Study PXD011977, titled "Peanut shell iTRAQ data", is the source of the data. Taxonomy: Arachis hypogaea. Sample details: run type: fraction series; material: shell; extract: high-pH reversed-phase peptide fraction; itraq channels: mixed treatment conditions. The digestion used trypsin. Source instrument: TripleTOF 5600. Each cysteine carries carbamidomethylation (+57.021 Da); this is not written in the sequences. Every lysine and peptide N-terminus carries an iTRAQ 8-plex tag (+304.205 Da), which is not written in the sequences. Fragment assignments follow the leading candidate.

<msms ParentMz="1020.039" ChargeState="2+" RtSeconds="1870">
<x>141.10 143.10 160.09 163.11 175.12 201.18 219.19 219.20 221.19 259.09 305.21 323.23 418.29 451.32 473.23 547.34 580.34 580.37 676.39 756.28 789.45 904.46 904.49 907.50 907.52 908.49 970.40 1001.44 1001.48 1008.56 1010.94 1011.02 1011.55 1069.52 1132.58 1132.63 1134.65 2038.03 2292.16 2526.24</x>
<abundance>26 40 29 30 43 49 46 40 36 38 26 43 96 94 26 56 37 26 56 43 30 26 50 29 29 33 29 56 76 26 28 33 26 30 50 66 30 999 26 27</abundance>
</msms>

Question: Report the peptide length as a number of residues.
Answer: 12 residues.

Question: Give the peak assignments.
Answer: 451.32 is y1 +K | 580.37 is y2 +E | 907.50 is y5 +PTE | 418.29 is b1 +L | 547.34 is b2 +E | 676.39 is b3 +E | 789.45 is b4 +L | 904.49 is b5 +D | 1132.58 is b7 +DL | 1011.02 is precursor-H2O 2+ | 1011.55 is precursor-NH3 2+ | 305.21 is tag ion

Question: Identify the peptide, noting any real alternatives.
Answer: LEELDDLPTEEK
Confidence: 99%